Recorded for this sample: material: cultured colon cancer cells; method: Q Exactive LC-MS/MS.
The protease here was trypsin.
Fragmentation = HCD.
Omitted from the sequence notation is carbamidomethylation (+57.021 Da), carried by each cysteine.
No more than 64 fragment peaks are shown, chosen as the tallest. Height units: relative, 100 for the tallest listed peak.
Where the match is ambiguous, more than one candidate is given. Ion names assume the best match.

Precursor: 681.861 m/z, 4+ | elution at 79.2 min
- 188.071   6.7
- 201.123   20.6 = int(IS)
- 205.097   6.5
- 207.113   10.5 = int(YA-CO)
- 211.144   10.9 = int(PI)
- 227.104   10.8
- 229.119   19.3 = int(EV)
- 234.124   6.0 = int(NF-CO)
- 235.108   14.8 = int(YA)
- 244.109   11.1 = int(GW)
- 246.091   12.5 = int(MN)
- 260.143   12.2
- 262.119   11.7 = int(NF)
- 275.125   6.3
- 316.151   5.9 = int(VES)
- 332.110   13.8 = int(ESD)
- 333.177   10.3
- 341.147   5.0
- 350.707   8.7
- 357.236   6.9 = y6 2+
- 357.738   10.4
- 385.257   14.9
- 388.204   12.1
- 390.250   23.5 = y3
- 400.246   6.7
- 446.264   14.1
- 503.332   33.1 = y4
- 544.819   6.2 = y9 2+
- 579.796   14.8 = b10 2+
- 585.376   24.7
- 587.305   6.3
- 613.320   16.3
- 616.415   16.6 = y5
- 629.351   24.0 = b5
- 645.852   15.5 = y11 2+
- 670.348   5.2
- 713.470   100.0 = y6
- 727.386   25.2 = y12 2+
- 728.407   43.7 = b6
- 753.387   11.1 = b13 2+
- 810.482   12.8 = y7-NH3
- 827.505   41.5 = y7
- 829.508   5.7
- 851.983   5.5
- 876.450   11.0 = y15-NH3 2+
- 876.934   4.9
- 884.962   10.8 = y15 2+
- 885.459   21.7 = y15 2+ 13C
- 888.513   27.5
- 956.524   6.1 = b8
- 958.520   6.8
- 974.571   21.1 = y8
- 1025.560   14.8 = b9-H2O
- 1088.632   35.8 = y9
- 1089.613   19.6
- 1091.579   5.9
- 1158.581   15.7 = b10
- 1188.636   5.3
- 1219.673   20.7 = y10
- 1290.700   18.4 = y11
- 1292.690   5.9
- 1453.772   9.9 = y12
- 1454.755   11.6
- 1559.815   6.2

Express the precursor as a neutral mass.
2723.415 Da [(m/z − 1.00728) × 4].

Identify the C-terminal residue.
K = lysine.

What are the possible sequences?
KKGWEVVESDLYAMNFNPIISRK
Estimated confidence: 99%
Next best: none

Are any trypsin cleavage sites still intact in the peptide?
The peptide has 3, after K1, K2 and R22.

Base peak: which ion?
m/z 713.470 represents y6, namely the last 6 residues (PIISRK), charge 1+.

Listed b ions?
b5, b6, b8, b10 and b13.

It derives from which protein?
NAD(P)H dehydrogenase [quinone] 1 (NQO1, P15559), residues 32 to 54.